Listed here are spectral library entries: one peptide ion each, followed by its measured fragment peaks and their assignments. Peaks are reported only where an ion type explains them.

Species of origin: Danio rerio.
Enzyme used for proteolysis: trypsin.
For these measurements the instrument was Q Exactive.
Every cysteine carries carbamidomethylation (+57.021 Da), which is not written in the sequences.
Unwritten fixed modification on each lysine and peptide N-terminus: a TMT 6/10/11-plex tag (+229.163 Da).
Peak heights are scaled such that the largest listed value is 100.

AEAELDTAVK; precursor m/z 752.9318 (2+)
	230.1707 (100) "cleaved tag"
	273.2122 (15) "a1"
	301.2076 (21) "b1"
	376.2762 (66) "y1"
	402.2576 (12) "a2"
	430.2508 (20) "b2"
	475.3476 (16) "y2"
	501.2869 (17) "b3"
	546.3829 (13) "y3"
	602.3373 (14) "a4"
	630.3328 (50) "b4"
	647.4283 (19) "y4"
	743.4141 (19) "b5"
	858.4410 (51) "b6"
Match confidence: 0.99

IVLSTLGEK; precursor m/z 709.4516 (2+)
	230.1704 (100) "cleaved tag"
	315.2595 (23) "a1"
	343.2543 (45) "b1"
	376.2755 (22) "y1"
	442.3225 (36) "b2"
	555.4068 (11) "b3"
	562.3386 (27) "y3"
	642.4373 (11) "b4"
	675.4231 (6) "y4"
	725.4799 (5) "b5-18"
	743.4855 (15) "b5"
	863.5046 (19) "y6"
	976.5864 (12) "y7"
	1075.6515 (4) "y8"
Match confidence: 0.99

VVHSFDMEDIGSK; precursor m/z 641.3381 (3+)
	104.0535 (6) "M immonium"
	110.0718 (78) "H immonium"
	120.0810 (36) "F immonium"
	230.1706 (76) "cleaved tag"
	283.1866 (23) "b3^2"
	301.2439 (21) "a1"
	317.6977 (22) "b4-18^2"
	326.7029 (19) "b4^2"
	329.2383 (56) "b1"
	350.1348 (19) "int(SFD)"
	376.1198 (7) "int(DME)"
	376.2767 (35) "y1"
	400.3123 (8) "a2"
	428.3079 (83) "b2"
	448.7456 (12) "b6-18^2"
	457.7506 (80) "b6^2"
	463.3071 (22) "y2"
	520.3290 (100) "y3"
	565.3654 (48) "b3"
	633.4141 (22) "y4"
	652.3990 (22) "b4"
	914.4948 (9) "b6"
Match confidence: 0.99

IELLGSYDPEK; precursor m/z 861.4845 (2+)
	230.1704 (93) "cleaved tag"
	315.2594 (9) "a1"
	343.2550 (7) "b1"
	376.2760 (35) "y1"
	444.3033 (11) "a2"
	472.2966 (55) "b2"
	585.3812 (21) "b3"
	602.3716 (100) "y3"
	698.4669 (11) "b4"
	1120.6052 (20) "b8"
Match confidence: 0.99